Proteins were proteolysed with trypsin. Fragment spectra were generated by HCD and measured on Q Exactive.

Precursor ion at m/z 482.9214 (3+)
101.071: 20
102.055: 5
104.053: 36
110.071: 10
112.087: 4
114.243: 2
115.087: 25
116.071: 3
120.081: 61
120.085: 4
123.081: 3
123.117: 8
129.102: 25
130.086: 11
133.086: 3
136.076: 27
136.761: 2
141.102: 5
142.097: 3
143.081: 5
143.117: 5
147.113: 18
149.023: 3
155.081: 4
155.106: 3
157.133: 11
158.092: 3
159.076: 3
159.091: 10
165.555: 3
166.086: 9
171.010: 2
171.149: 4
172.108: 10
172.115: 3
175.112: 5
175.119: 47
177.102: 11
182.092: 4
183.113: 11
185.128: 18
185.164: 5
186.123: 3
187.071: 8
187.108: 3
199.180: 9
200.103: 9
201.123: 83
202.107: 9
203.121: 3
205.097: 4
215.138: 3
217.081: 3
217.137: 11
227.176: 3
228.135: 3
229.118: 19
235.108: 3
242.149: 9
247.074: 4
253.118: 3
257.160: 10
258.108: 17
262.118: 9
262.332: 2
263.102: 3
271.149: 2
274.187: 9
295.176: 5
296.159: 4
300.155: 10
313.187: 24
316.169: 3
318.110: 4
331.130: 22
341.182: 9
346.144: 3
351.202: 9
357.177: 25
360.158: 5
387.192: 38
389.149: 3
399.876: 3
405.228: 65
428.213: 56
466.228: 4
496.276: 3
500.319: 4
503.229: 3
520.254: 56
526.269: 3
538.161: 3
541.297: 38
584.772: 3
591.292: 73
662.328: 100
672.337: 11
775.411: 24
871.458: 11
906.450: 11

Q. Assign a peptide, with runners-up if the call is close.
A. DLQALMIAADMVR (0.99)

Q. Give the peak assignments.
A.
175.12	y1 +R
274.19	y2 +V
405.23	y3 +M
520.25	y4 +D
591.29	y5 +A
662.33	y6 +A
775.41	y7 +I
906.45	y8 +M
229.12	b2 +DL
357.18	b3 +Q
428.21	b4 +A
541.30	b5 +L
672.34	b6 +M
158.09	y1-NH3
257.16	y2-NH3
503.23	y4-NH3
201.12	a2
115.09	int AA-CO
143.08	int AA
157.13	int AL-CO
159.08	int AD-CO
172.11	int QA-CO
185.13	int AL
187.07	int AD
200.10	int QA
242.15	int LQ
247.07	int DM
258.11	int AAD
313.19	int LQA
316.17	int ALM
318.11	int ADM
346.14	int DMV
389.15	int AADM
101.07	Imm-Q
104.05	Imm-M
112.09	Imm-R-NH3

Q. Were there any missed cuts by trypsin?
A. No.

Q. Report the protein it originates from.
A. 5-amino-6-(D-ribitylamino)uracil--L-tyrosine 4-hydroxyphenyl transferase (cofH, O26911, Methanothermobacter thermautotrophicus), residues 34 to 46.